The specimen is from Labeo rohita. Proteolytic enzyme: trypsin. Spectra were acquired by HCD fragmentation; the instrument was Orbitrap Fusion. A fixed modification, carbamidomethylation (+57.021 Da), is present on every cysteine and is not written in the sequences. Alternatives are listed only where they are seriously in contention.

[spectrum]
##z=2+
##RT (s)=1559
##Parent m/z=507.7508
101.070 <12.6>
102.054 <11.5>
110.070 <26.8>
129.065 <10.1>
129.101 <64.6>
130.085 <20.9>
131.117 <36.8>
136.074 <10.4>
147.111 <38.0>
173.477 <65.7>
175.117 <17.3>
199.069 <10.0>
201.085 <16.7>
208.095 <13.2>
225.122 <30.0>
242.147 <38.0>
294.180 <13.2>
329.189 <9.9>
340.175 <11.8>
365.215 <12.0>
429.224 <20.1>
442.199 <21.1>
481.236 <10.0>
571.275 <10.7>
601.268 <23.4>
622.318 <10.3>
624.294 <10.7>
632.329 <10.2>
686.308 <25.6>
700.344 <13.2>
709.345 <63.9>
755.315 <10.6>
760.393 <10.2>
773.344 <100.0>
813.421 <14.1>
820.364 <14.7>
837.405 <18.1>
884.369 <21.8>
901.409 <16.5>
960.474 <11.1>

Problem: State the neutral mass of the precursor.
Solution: Mass (neutral) 1013.487 Da, computed as (m/z − 1.00728) × 2.

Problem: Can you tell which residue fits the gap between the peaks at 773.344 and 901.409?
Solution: The interval measures 128.065 and matches glutamine (Q), residue mass 128.059.

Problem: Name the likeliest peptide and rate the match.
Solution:
1. IQSSSM[Oxidation]AFK (prob. 0.99)

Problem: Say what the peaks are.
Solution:
* 101.070 = immonium Q
* 129.101 = y1-18
* 130.085 = y1-17
* 147.111 = y1
* 225.122 = b2-17
* 242.147 = b2
* 294.180 = y2
* 365.215 = y3
* 442.199 = y8-18(2+)
* 622.318 = y6-64
* 686.308 = y6
* 709.345 = y7-64
* 773.344 = y7
* 837.405 = y8-64
* 884.369 = y8-17
* 901.409 = y8

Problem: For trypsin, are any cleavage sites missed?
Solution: No site was missed.

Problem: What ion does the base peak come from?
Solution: Ion y7 is the peak at m/z 773.344: the last 7 residues (SSSMAFK), charge 1+.

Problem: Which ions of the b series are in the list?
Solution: b2.